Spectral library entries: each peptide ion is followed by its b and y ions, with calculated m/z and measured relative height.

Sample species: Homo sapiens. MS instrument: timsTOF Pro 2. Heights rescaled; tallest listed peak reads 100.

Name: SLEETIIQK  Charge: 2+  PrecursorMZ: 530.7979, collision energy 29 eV
• 275.171,23 "y2"
• 330.166,60 "b3"
• 388.255,24 "y3"
• 459.209,16 "b4"
• 501.340,36 "y4"
• 560.256,16 "b5"
• 602.387,50 "y5"
• 673.340,20 "b6"
• 731.430,90 "y6"
• 786.424,21 "b7"
• 860.472,100 "y7"
• 914.483,4 "b8"
• 973.556,15 "y8"

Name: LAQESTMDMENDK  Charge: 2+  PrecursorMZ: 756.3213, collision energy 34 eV
• 313.187,24 "b3"
• 442.230,66 "b4"
• 505.225,67 "y4"
• 529.262,100 "b5"
• 630.309,50 "b6"
• 636.266,63 "y5"
• 751.293,96 "y6"
• 876.377,36 "b8"
• 882.333,63 "y7"
• 983.381,78 "y8"
• 1070.413,28 "y9"
• 1199.455,88 "y10"
• 1327.514,64 "y11"

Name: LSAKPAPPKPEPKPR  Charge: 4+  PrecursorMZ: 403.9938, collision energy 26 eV
• 249.163,5 "y4^2"
• 272.160,4 "b3"
• 272.172,11 "y2"
• 362.211,15 "y6^2"
• 400.255,4 "b4"
• 400.267,8 "y3"
• 426.259,8 "y7^2"
• 474.785,18 "y8^2"
• 497.308,6 "b5"
• 497.319,38 "y4"
• 523.311,79 "y9^2"
• 558.824,6 "b11^2"
• 558.830,16 "y10^2"
• 568.345,15 "b6"
• 607.351,4 "b12^2"
• 607.356,26 "y11^2"
• 626.362,7 "y5"
• 665.398,4 "b7"
• 671.398,3 "b13^2"
• 671.404,5 "y12^2"
• 706.922,2 "y13^2"
• 723.415,100 "y6"
• 851.510,4 "y7"
• 890.546,3 "b9"
• 948.562,28 "y8"
• 1045.615,3 "y9"
• 1116.641,4 "b11"
• 1116.652,4 "y10"

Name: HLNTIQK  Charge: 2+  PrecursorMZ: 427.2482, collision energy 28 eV
• 251.150,92 "b2"
• 275.171,84 "y2"
• 365.193,53 "b3"
• 388.255,43 "y3"
• 466.241,100 "b4"
• 489.303,14 "y4"
• 579.325,64 "b5"
• 603.346,95 "y5"
• 707.383,47 "b6"
• 716.430,71 "y6"

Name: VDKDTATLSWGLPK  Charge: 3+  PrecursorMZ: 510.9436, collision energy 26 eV
• 244.166,40 "y2"
• 414.271,81 "y4"
• 458.225,31 "b4"
• 559.272,21 "b5"
• 559.280,16 "b10^2"
• 600.350,42 "y5"
• 630.309,29 "b6"
• 658.864,22 "y12^2"
• 687.382,86 "y6"
• 716.378,28 "y13^2"
• 731.357,100 "b7"
• 800.466,43 "y7"
• 844.441,30 "b8"
• 901.514,46 "y8"
• 931.473,17 "b9"
• 1174.574,36 "b11"

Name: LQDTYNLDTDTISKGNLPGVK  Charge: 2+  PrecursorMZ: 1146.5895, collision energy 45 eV
• 458.225,68 "b4"
• 735.331,61 "b6"
• 812.499,100 "y8"
• 848.415,31 "b7"
• 899.531,47 "y9"
• 963.442,39 "b8"
• 1113.663,14 "y11"
• 1608.775,96 "b14"

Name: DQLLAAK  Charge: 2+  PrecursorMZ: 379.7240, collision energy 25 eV
• 218.150,29 "y2"
• 244.093,100 "b2"
• 289.187,36 "y3"
• 357.177,18 "b3"
• 402.271,68 "y4"
• 470.261,5 "b4"
• 515.355,97 "y5"
• 541.298,10 "b5"
• 643.414,30 "y6"

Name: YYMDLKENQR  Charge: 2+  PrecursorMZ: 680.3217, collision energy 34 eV
• 303.178,34 "y2"
• 327.134,22 "b2"
• 417.220,35 "y3"
• 546.263,45 "y4"
• 573.201,32 "b4"
• 674.358,49 "y5"
• 686.285,25 "b5"
• 787.442,100 "y6"
• 902.469,78 "y7"
• 943.423,21 "b7"
• 1033.510,40 "y8"
• 1196.573,22 "y9"

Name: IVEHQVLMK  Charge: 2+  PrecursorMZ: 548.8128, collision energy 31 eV
• 278.153,31 "y2"
• 342.202,52 "b3"
• 391.237,34 "y3"
• 479.261,35 "b4"
• 490.306,31 "y4"
• 607.320,33 "b5"
• 618.364,33 "y5"
• 706.388,30 "b6"
• 755.423,69 "y6"
• 819.472,44 "b7"
• 884.466,100 "y7"
• 950.513,47 "b8"
• 983.534,35 "y8"

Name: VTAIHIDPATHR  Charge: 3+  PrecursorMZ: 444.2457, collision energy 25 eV
• 291.161,8 "y5^2"
• 312.178,7 "y2"
• 348.675,7 "y6^2"
• 375.711,6 "b7^2"
• 405.217,7 "y7^2"
• 413.226,18 "y3"
• 424.237,7 "b8^2"
• 473.746,14 "y8^2"
• 484.263,8 "y4"
• 522.303,3 "b5"
• 530.288,13 "y9^2"
• 565.807,58 "y10^2"
• 581.315,100 "y5"
• 616.331,88 "y11^2"
• 635.388,6 "b6"
• 696.342,65 "y6"
• 750.414,13 "b7"
• 809.426,36 "y7"
• 847.467,4 "b8"
• 918.504,4 "b9"
• 946.485,12 "y8"
• 1059.569,2 "y9"
• 1130.607,2 "y10"